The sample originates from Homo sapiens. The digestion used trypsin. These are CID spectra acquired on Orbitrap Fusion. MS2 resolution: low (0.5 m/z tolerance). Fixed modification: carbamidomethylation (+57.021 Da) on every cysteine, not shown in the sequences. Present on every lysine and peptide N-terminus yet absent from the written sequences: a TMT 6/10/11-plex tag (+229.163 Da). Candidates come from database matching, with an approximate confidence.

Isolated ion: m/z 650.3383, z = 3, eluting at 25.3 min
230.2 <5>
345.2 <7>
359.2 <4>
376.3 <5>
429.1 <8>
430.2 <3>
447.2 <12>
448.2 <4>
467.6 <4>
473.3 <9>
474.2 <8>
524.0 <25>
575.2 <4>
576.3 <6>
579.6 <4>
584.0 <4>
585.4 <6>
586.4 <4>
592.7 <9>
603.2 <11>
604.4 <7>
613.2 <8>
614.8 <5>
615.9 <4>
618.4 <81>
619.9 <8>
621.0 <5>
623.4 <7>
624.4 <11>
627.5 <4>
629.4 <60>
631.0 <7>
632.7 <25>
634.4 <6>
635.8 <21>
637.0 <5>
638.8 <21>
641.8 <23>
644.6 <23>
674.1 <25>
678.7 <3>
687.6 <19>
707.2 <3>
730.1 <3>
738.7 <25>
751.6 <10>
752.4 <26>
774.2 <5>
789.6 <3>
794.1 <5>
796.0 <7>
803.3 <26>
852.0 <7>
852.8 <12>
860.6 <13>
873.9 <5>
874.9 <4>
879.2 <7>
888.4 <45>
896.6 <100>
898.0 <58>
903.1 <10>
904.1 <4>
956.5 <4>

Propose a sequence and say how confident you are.
DEEGNEIKESNAR 0.99

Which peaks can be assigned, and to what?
[(888.4, "b12(2+)"), (803.3, "y12(2+)"), (752.4, "b9(2+)"), (738.7, "y11(2+)"), (524.0, "y7(2+)"), (674.1, "y10(2+)"), (644.6, "precursor-H2O(3+)"), (687.6, "b8(2+)"), (447.2, "y4"), (852.8, "b11(2+)"), (603.2, "b3"), (345.2, "b1"), (576.3, "y5"), (774.2, "b5"), (448.2, "y4 isotope"), (575.2, "a3")]

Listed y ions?
y4, y5, y7, y10, y11 and y12.

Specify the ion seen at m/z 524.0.
The signal at m/z 524.0 corresponds to y7(2+), namely the last 7 residues (IKESNAR), charge 2+.

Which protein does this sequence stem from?
RNA polymerase-associated protein LEO1 (LEO1, Q8WVC0), residues 427 to 439.

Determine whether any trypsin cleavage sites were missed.
1; cleavage was missed after K8.